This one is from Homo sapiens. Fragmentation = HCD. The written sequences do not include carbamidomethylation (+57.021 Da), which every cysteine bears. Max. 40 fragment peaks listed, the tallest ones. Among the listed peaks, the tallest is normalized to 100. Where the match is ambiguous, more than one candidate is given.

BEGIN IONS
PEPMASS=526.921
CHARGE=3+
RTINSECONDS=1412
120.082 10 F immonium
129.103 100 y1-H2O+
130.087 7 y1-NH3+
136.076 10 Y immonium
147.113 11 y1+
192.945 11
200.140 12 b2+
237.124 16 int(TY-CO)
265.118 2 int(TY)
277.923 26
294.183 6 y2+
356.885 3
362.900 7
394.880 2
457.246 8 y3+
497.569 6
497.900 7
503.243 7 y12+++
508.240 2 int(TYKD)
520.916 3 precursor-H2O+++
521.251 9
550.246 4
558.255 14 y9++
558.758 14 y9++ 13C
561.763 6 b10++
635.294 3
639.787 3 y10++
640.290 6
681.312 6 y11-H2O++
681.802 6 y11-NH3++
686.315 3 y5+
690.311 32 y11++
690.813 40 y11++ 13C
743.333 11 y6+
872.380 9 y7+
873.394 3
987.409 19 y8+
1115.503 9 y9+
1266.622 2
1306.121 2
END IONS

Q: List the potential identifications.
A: AKTYKDEGNDYFK
Reliability: firm